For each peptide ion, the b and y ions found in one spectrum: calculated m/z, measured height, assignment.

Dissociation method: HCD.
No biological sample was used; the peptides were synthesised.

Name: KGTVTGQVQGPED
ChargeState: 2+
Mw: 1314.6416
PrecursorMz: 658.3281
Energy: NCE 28
mass_to_charge: [134.045, 186.124, 263.087, 287.171, 360.140, 386.240, 417.162, 450.251, 478.762, 487.287, 527.288, 544.309, 545.220, 591.809, 644.289, 672.367, 771.436, 829.369, 899.495, 930.416, 956.516, 1187.554]
int: [2, 2, 4, 2, 70, 15, 86, 3, 11, 10, 5, 3, 27, 9, 8, 21, 53, 3, 100, 5, 56, 1]
label: ["y1", "b2", "y2", "b3", "y3", "b4", "y4", "b9²⁺", "b10²⁺", "b5", "b11²⁺", "b6", "y5", "b12²⁺", "y6", "b7", "b8", "y8", "b9", "y9", "b10", "y12"]

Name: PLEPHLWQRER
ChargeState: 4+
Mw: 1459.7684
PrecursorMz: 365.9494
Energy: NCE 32
mass_to_charge: [175.119, 211.144, 287.653, 294.664, 304.162, 340.187, 342.186, 374.537, 387.704, 437.239, 444.246, 460.263, 512.775, 561.302, 574.298, 588.321, 625.823, 774.401, 887.485]
int: [24, 20, 4, 4, 7, 12, 40, 28, 45, 4, 100, 2, 80, 87, 3, 4, 8, 6, 4]
label: ["y1", "b2", "b5²⁺", "y4²⁺", "y2", "b3", "y7³⁺", "y8³⁺", "y5²⁺", "b4", "y6²⁺", "y3", "y7²⁺", "y8²⁺", "b5", "y4", "y9²⁺", "y5", "y6"]

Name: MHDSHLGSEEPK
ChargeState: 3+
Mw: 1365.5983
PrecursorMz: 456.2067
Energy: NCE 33
mass_to_charge: [147.113, 244.166, 269.107, 304.616, 361.158, 373.208, 380.198, 384.134, 389.669, 433.185, 448.727, 471.166, 492.243, 497.706, 502.251, 549.757, 562.227, 589.283, 608.225, 618.286, 646.304, 721.309, 759.388, 778.330, 896.447, 983.479, 994.405, 1098.506]
int: [16, 100, 31, 13, 3, 3, 1, 9, 5, 5, 5, 5, 4, 11, 2, 11, 9, 8, 19, 17, 51, 3, 16, 1, 2, 4, 3, 3]
label: ["y1", "y2", "b2", "b5²⁺", "b6²⁺", "y3", "y7²⁺", "b3", "b7²⁺", "b8²⁺", "y8²⁺", "b4", "y9²⁺", "b9²⁺", "y4", "y10²⁺", "b10²⁺", "y5", "b5", "y11²⁺", "y6", "b6", "y7", "b7", "y8", "y9", "b9", "y10"]

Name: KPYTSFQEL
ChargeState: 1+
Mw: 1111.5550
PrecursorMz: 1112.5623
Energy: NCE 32
mass_to_charge: [132.102, 226.155, 389.218, 490.266, 536.271, 577.298, 724.366, 852.425, 887.415, 981.468, 984.467]
int: [5, 33, 62, 55, 9, 47, 100, 80, 9, 81, 48]
label: ["y1", "b2", "b3", "b4", "y4", "b5", "b6", "b7", "y7", "b8", "y8"]

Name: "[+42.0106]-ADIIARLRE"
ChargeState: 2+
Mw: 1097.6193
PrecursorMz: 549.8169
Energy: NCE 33
mass_to_charge: [148.060, 229.082, 287.177, 304.162, 322.696, 342.166, 379.238, 417.246, 435.780, 455.250, 476.290, 493.293, 526.287, 644.384, 682.388, 757.468, 795.472]
int: [2, 9, 1, 3, 2, 25, 4, 6, 100, 5, 20, 8, 1, 3, 4, 2, 2]
label: ["y1", "b2", "y4²⁺", "y2", "y5²⁺", "b3", "y6²⁺", "y3", "y7²⁺", "b4", "b8²⁺", "y8²⁺", "b5", "y5", "b6", "y6", "b7"]

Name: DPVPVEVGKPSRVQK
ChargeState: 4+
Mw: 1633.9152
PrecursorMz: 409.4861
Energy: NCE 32
mass_to_charge: [147.113, 213.087, 275.171, 312.155, 333.542, 357.716, 374.240, 376.556, 409.208, 409.579, 421.235, 421.764, 441.930, 450.275, 454.258, 474.952, 499.809, 507.303, 508.277, 564.330, 613.864, 617.373, 631.349, 637.319, 662.391, 714.426, 842.521, 899.542, 998.611]
int: [25, 36, 2, 12, 5, 40, 3, 1, 19, 4, 2, 5, 75, 22, 2, 2, 25, 4, 3, 65, 45, 8, 3, 2, 19, 100, 2, 12, 3]
label: ["y1", "b2", "y2", "b3", "y9³⁺", "y6²⁺", "y3", "y10³⁺", "b4", "y11³⁺", "b12³⁺", "y7²⁺", "y12³⁺", "y8²⁺", "b13³⁺", "y13³⁺", "y9²⁺", "y14³⁺", "b5", "y10²⁺", "y11²⁺", "y5", "b12²⁺", "b6", "y12²⁺", "y6", "y7", "y8", "y9"]

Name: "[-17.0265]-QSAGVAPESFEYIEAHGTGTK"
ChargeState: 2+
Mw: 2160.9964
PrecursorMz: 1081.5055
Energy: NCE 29
mass_to_charge: [147.113, 248.160, 270.108, 305.182, 327.130, 406.230, 426.198, 463.251, 497.235, 594.288, 600.310, 671.347, 676.828, 720.344, 723.331, 784.865, 800.390, 833.391, 868.910, 913.474, 946.955, 1076.537, 1205.580, 1352.648, 1439.680, 1568.723, 1665.776, 1736.813]
int: [2, 2, 7, 5, 58, 3, 100, 16, 35, 2, 20, 19, 1, 8, 2, 2, 21, 67, 29, 14, 2, 17, 12, 9, 15, 5, 63, 13]
label: ["y1", "y2", "b3", "y3", "b4", "y4", "b5", "y5", "b6", "b7", "y6", "y7", "y12²⁺", "y13²⁺", "b8", "y14²⁺", "y8", "y15²⁺", "y16²⁺", "y9", "y18²⁺", "y10", "y11", "y12", "y13", "y14", "y15", "y16"]

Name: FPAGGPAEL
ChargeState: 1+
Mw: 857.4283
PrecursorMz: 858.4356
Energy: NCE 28
mass_to_charge: [245.128, 261.145, 316.166, 332.182, 373.187, 429.234, 430.208, 486.256, 527.261, 543.277, 598.298, 614.314, 711.367, 727.341]
int: [19, 8, 9, 2, 13, 71, 43, 29, 7, 28, 34, 10, 73, 100]
label: ["b2", "y2", "b3", "y3", "b4", "y4", "b5", "y5", "b6", "y6", "b7", "y7", "y8", "b8"]

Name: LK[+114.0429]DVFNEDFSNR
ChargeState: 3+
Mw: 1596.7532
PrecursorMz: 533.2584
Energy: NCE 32
mass_to_charge: [175.119, 289.162, 356.229, 376.194, 471.256, 523.262, 570.325, 638.289, 717.393, 767.332, 831.436, 881.375, 1075.505]
int: [15, 17, 13, 74, 20, 100, 37, 92, 29, 36, 14, 18, 5]
label: ["y1", "y2", "b2", "y3", "b3", "y4", "b4", "y5", "b5", "y6", "b6", "y7", "b8"]

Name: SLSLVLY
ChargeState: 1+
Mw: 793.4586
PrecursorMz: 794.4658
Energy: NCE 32
mass_to_charge: [182.081, 201.123, 288.155, 295.165, 401.239, 500.308, 613.392]
int: [11, 83, 100, 28, 74, 54, 4]
label: ["y1", "b2", "b3", "y2", "b4", "b5", "b6"]

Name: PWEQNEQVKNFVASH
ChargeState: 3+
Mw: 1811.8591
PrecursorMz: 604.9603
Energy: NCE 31
mass_to_charge: [156.077, 243.109, 284.139, 314.146, 401.714, 413.182, 413.214, 515.277, 541.241, 560.283, 627.299, 636.820, 655.283, 674.326, 700.849, 765.371, 784.326, 802.421, 858.410, 901.489, 912.385, 1011.453, 1272.633]
int: [100, 28, 30, 19, 5, 6, 5, 2, 6, 14, 3, 5, 5, 19, 11, 36, 6, 12, 25, 5, 6, 5, 3]
label: ["y1", "y2", "b2", "y3", "y7²⁺", "b3", "y4", "y9²⁺", "b4", "y5", "b10²⁺", "y11²⁺", "b5", "y6", "y12²⁺", "y13²⁺", "b6", "y7", "y14²⁺", "y8", "b7", "b8", "y11"]

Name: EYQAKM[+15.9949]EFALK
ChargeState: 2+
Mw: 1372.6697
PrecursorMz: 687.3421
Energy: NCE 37
mass_to_charge: [147.113, 260.197, 293.113, 331.234, 421.172, 441.741, 448.695, 477.260, 478.302, 492.209, 541.289, 607.345, 620.304, 622.821, 754.380, 767.339, 882.475, 896.382, 953.512, 1043.450, 1081.571, 1114.487]
int: [100, 54, 15, 27, 24, 3, 2, 3, 27, 9, 7, 18, 3, 5, 16, 3, 11, 7, 18, 1, 5, 2]
label: ["y1", "y2", "b2", "y3", "b3", "y7²⁺", "b7²⁺", "y8²⁺", "y4", "b4", "y9²⁺", "y5", "b5", "y10²⁺", "y6", "b6", "y7", "b7", "y8", "b8", "y9", "b9"]

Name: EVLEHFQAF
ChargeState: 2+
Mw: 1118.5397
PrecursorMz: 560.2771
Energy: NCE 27
mass_to_charge: [166.086, 229.118, 237.123, 342.202, 365.182, 442.219, 446.222, 477.738, 512.250, 608.304, 649.309, 755.372, 778.352, 883.431, 891.436, 954.468, 990.504]
int: [100, 19, 50, 2, 2, 4, 4, 5, 2, 6, 7, 15, 10, 33, 48, 34, 2]
label: ["y1", "b2", "y2", "b3", "y3", "b7²⁺", "y7²⁺", "b8²⁺", "y4", "b5", "y5", "b6", "y6", "b7", "y7", "b8", "y8"]

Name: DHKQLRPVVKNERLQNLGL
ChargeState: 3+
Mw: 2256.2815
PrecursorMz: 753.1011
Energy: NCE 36
mass_to_charge: [132.102, 189.123, 253.093, 302.207, 381.188, 389.720, 487.780, 509.247, 537.314, 622.331, 740.436, 778.432, 800.955, 813.494, 818.486, 857.497, 875.028, 921.526, 939.058, 942.537, 974.553, 978.548, 1003.105, 1056.580, 1063.601, 1184.675, 1479.864]
int: [13, 17, 100, 3, 5, 4, 4, 6, 3, 2, 2, 3, 3, 7, 6, 4, 15, 18, 45, 4, 3, 23, 65, 11, 6, 6, 4]
label: ["y1", "y2", "b2", "y3", "b3", "b6²⁺", "b8²⁺", "b4", "b9²⁺", "b5", "y13²⁺", "b6", "b13²⁺", "y7", "y14²⁺", "b14²⁺", "y15²⁺", "b15²⁺", "y16²⁺", "y8", "b8", "b16²⁺", "y17²⁺", "y9", "b18²⁺", "y10", "y13"]